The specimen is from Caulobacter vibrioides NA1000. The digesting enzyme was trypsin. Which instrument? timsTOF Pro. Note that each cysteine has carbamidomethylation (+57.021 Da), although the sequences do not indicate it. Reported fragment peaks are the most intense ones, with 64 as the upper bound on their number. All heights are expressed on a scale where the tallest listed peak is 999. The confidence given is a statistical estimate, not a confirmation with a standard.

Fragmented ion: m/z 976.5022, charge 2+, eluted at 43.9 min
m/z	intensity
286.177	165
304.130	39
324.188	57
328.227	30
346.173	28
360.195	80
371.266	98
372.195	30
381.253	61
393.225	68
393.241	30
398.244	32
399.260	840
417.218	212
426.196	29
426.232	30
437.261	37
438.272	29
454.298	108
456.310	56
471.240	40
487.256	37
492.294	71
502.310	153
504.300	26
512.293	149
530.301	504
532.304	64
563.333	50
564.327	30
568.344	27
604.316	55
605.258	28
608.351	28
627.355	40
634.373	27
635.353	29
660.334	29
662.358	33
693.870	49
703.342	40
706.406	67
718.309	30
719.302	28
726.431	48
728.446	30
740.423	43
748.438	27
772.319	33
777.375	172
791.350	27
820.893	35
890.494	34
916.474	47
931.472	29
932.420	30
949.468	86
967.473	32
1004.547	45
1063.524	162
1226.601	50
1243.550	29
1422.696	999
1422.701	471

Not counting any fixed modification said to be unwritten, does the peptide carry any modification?
None to report.

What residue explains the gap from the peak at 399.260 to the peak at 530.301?
The gap is 131.041, which matches methionine (M), residue mass 131.040.

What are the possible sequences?
TAILMPVYNEDAAAVFAR (99%)

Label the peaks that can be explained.
y3: 393.23
y4: 492.29
y5: 563.33
y6: 634.37
y9: 949.47
y10: 1063.52
y11: 1226.60
y13: 1422.70
y14++: 777.38
b3: 286.18
b4: 399.26
b5: 530.30
b6: 627.36
b7: 726.43
y9-H2O: 931.47
y13-NH3++: 703.34
b4-H2O: 381.25
b5-H2O: 512.29
a4: 371.27
a5: 502.31
int. PVY: 360.20
int. PVYNED: 718.31

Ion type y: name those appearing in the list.
y3, y4, y5, y6, y9, y10, y11, y13 and y14.